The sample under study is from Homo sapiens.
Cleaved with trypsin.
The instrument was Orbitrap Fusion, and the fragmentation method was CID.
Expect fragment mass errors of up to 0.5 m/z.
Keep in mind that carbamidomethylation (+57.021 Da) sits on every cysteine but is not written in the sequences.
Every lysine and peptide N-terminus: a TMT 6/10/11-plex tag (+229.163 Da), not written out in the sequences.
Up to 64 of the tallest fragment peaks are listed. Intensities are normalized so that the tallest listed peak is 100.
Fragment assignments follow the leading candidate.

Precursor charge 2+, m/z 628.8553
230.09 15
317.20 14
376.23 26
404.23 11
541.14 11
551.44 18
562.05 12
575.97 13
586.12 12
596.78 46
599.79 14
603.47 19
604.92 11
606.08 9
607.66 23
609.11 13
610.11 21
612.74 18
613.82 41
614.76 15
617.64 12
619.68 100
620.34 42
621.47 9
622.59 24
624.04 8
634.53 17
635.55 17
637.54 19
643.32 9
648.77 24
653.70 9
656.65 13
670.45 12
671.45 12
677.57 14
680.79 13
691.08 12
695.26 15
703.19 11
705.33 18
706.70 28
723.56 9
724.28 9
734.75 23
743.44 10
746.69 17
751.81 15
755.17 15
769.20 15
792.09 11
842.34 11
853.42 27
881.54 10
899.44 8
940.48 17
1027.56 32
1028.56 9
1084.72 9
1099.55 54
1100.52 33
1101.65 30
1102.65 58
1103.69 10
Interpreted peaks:
853.42	y5
940.48	y6 +S
317.20	b1 +S
404.23	b2 +S
551.44	b3 +F
695.26	b5 +SG
881.54	b6 +W
376.23	y1 or a2
Likeliest peptide: SSFSGWK
Reliability: secure
Runners-up: n/a
PTMs: only the fixed ones
Calculated mass: 1255.6967 Da
Protein: Testis-expressed protein 10 (TEX10, Q9NXF1)
Residues: 661-667
Species: Homo sapiens
Observed mass: 1255.696 Da